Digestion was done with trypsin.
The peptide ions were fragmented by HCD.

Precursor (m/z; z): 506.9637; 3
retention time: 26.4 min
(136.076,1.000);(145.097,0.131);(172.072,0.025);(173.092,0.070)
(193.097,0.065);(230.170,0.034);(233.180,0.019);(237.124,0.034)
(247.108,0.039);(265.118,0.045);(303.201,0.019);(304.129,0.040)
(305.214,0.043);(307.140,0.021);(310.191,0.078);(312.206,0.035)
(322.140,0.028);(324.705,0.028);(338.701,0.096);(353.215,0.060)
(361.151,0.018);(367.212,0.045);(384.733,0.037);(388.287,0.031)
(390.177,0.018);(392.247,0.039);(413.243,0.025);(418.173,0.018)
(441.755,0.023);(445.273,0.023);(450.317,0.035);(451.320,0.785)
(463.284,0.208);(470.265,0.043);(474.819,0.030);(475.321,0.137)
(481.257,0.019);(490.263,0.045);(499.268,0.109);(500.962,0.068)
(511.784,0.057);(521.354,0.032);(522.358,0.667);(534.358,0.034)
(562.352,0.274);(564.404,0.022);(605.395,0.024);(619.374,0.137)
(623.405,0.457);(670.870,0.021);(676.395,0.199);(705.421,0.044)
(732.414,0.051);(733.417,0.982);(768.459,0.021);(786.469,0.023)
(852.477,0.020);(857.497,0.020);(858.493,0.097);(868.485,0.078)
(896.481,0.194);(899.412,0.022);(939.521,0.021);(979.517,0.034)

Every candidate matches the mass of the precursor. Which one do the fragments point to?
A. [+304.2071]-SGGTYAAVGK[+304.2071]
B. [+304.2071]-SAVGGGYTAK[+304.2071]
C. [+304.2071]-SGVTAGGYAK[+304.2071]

Final answer: B, [+304.2071]-SAVGGGYTAK[+304.2071].

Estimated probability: 99%
Assignments: 451.320 y1 +K[+304.2071] | 522.358 y2 +A | 623.405 y3 +T | 312.206 y3 2+ | 786.469 y4 +Y | 392.247 b1 +[+304.2071]-S | 463.284 b2 +A | 562.352 b3 +V | 619.374 b4 +G | 676.395 b5 +G | 733.417 b6 +G | 896.481 b7 +Y | 605.395 y3-H2O | 303.201 y3-H2O 2+ | 768.459 y4-H2O | 384.733 y4-H2O 2+ | 413.243 y5-H2O 2+ | 441.755 y6-H2O 2+ | 939.521 y7-H2O | 470.265 y7-H2O 2+ | 445.273 b2-H2O | 979.517 b8-H2O | 534.358 a3 | 705.421 a6 | 868.485 a7 | 500.962 prec-H2O 3+ | 145.097 internal TA-CO | 172.072 internal GGG | 173.092 internal TA | 237.124 internal YT-CO | 247.108 internal YT-H2O | 265.118 internal YT | 304.129 internal GYT-H2O | 322.140 internal GYT | 136.076 imm Y | 305.214 cleaved tag